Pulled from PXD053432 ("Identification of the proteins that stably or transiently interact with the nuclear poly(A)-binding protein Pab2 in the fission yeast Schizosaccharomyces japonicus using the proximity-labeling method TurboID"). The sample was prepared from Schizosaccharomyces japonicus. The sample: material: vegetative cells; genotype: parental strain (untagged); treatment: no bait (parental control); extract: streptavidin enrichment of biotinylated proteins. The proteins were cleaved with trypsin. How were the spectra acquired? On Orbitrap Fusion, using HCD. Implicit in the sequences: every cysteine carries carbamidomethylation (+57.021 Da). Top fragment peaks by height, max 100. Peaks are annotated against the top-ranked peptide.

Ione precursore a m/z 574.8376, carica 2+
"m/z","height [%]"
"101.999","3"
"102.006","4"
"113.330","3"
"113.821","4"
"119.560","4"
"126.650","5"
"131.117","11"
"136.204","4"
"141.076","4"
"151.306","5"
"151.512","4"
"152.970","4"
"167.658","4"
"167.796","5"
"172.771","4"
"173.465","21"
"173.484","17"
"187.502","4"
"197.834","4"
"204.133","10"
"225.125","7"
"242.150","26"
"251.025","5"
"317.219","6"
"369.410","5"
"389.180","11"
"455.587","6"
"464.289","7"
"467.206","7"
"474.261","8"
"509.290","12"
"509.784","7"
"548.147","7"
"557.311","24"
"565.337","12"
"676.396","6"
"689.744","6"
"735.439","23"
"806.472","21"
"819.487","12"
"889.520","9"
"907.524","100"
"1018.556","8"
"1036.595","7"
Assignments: y2 +GK (204.133); y3 +I (317.219); y4 +F (464.289); y5 +T (565.337); y7 +GL (735.439); y8 +A (806.472); y9 +T (907.524); b2 +IQ (242.150); y9-H2O (889.520); y10-NH3 (1018.556); y10-H2O^2+ (509.290); y10-NH3^2+ (509.784); b2-NH3 (225.125)
Proposed peptides:
1. IQTAGLTFIGK (confident, 99%)
PTMs: none
Chemical formula: C53H89N13O15
Monoisotopic mass: 1147.6601 Da
Precursor error: +0.5 ppm
Taxon: Schizosaccharomyces japonicus
Observed mass: 1147.661 Da
Order not shown by the fragments: I1-Q2, G5-L6, G10-K11